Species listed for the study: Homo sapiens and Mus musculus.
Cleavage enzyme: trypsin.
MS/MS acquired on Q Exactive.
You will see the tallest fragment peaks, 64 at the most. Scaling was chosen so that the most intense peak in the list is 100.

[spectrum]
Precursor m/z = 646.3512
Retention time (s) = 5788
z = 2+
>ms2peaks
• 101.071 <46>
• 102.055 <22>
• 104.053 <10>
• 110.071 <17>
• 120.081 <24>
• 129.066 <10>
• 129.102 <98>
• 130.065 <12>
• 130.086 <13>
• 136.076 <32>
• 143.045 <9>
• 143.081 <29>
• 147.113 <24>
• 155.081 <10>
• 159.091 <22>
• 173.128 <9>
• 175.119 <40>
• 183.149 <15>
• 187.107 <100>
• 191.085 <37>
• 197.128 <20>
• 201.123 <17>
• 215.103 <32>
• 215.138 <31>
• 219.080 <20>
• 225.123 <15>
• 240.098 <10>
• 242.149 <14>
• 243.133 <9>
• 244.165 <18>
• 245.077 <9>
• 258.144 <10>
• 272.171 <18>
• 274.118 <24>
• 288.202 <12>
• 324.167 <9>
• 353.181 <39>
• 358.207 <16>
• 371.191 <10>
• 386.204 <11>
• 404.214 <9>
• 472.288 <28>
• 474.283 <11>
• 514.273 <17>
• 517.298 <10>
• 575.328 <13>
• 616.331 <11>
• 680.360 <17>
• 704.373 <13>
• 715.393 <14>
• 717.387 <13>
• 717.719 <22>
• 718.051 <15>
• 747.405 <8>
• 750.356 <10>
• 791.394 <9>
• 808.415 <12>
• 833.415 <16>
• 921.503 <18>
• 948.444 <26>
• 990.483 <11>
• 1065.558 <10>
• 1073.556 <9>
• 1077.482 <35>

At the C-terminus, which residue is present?
Lysine, i.e. K.

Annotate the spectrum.
y1 +K (147.113), y3 +EQ (404.214), y4 +L (517.298), y5 +Y (680.360), y6 +Q (808.415), y7 +L (921.503), b2 +EL (243.133), b3 +Q (371.191), y1-H2O (129.102), y1-NH3 (130.086), y2-NH3 (258.144), y3-H2O (386.204), y6-NH3 (791.394), b2-H2O (225.123), b3-H2O (353.181), a1 (102.055), a2 (215.138), immonium Q (101.071), immonium Y (136.076)

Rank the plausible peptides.
ELQLQYLEQK
P(correct): 0.99

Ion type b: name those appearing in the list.
b2 and b3.

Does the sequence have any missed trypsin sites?
Count: 0.